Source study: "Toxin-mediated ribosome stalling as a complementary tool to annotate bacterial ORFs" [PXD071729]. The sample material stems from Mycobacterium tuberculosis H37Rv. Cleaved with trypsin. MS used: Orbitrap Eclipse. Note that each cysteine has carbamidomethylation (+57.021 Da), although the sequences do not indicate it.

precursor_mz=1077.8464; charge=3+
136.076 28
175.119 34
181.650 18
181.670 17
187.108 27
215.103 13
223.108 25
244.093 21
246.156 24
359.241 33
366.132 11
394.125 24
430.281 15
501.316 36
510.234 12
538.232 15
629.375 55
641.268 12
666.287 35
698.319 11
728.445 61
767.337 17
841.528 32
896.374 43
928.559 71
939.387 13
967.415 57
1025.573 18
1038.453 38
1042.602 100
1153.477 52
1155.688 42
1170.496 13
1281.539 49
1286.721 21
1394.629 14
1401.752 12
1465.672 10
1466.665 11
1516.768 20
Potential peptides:
  DVADHQTEAADQIASYDDMLNSLVQAALAR	0.99
Modifications: none
Chemical formula: C135H215N39O51S
Calculated mass: 3230.5150 Da
Bonds covered: 25 of 29
Neutral mass: 3230.517 Da
Identified fragments:
m/z 175.119: y1
m/z 246.156: y2
m/z 359.241: y3
m/z 430.281: y4
m/z 501.316: y5
m/z 629.375: y6
m/z 728.445: y7
m/z 841.528: y8
m/z 928.559: y9
m/z 1042.602: y10
m/z 1155.688: y11
m/z 1286.721: y12
m/z 1401.752: y13
m/z 1516.768: y14
m/z 215.103: b2
m/z 538.232: b5
m/z 666.287: b6
m/z 767.337: b7
m/z 896.374: b8
m/z 967.415: b9
m/z 1038.453: b10
m/z 1153.477: b11
m/z 1281.539: b12
m/z 641.268: b12++
m/z 1394.629: b13
m/z 1465.672: b14
m/z 1025.573: y10-NH3
m/z 187.108: a2
m/z 510.234: a5
m/z 244.093: DQ internal
m/z 366.132: SYD internal
m/z 394.125: YDD internal
m/z 136.076: immonium Y
m/z 1466.665: b14 iso1